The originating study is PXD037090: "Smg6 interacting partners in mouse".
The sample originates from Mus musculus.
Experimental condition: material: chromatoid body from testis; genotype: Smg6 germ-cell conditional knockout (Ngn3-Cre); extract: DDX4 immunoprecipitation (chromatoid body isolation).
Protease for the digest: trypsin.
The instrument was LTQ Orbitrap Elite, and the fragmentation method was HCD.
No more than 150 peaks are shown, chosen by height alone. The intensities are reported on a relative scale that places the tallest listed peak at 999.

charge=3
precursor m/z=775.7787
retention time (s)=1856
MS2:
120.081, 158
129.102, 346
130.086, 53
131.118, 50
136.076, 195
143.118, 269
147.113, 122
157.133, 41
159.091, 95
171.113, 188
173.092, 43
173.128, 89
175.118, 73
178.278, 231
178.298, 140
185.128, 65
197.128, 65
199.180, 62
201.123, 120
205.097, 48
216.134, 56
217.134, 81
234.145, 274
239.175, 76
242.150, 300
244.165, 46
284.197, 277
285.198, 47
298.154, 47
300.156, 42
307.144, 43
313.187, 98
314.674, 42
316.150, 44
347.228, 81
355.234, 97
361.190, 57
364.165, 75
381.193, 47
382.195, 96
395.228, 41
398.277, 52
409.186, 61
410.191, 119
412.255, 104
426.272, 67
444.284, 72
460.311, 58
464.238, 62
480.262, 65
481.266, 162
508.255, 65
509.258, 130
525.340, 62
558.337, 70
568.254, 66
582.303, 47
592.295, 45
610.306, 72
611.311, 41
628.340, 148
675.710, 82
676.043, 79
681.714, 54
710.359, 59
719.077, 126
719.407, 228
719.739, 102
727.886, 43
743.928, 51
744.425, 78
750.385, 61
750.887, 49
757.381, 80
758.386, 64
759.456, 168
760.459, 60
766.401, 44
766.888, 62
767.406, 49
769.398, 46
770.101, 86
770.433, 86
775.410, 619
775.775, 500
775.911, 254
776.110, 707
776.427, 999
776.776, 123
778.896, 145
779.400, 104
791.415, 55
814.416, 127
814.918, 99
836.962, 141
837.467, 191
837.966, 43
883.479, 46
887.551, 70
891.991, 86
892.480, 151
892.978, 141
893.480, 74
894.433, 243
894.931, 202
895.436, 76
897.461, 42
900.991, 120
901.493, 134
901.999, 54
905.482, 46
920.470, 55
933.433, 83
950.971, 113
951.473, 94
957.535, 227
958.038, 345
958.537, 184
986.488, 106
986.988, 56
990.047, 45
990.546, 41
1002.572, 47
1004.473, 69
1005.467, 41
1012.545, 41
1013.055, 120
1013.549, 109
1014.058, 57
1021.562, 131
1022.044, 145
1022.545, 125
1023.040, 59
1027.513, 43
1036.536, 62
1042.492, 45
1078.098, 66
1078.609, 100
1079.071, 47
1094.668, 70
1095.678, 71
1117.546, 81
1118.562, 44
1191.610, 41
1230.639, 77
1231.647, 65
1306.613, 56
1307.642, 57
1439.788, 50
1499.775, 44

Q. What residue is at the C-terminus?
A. Lysine (K).

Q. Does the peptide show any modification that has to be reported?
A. Modifications to report: none.

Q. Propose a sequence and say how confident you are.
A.
1. GLLQLQWKQDLDKGLELISK	0.99

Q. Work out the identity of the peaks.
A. 776.11 -> precursor 3+ isotope, 775.78 -> precursor 3+, 129.10 -> y1-H2O, 958.04 -> y16 2+ isotope, 284.20 -> b3, 234.15 -> y2, 143.12 -> a2, 719.41 -> y18 3+ isotope, 957.54 -> y16 2+, 837.47 -> y14 2+ isotope, 171.11 -> b2, 958.54 -> y16 2+ 2nd isotope, 759.46 -> y7, 892.48 -> y15-NH3 2+, 836.96 -> y14 2+, 892.98 -> y15-NH3 2+ isotope, 901.49 -> y15 2+ isotope, 1021.56 -> y17 2+, 719.08 -> y18 3+, 147.11 -> y1, 900.99 -> y15 2+, 1013.06 -> y17-NH3 2+, 1013.55 -> y17-NH3 2+ isotope, 412.26 -> b4, 719.74 -> y18 3+ 2nd isotope, 1078.61 -> b9-NH3, 355.23 -> internal-LLQ, 159.09 -> Imm-W, 891.99 -> y15-H2O 2+, 770.43 -> precursor-NH3 3+ isotope, 770.10 -> precursor-NH3 3+, 347.23 -> y3, 744.43 -> y13 2+ isotope, 893.48 -> y15-NH3 2+ 2nd isotope, 444.28 -> y8 2+, 887.55 -> y8, 558.34 -> y10 2+, 1078.10 -> y18 2+, 525.34 -> b5, 760.46 -> y7 isotope, 460.31 -> y4, 1014.06 -> y17-NH3 2+ 2nd isotope, 216.13 -> y2-H2O, 902.00 -> y15 2+ 2nd isotope, 130.09 -> y1-NH3, 743.93 -> y13 2+, 285.20 -> b3 isotope, 1002.57 -> y9, 990.05 -> b17 2+, 837.97 -> y14 2+ 2nd isotope, 300.16 -> internal-GLE, 1012.55 -> y17-H2O 2+, 990.55 -> b17 2+ isotope, 395.23 -> b4-NH3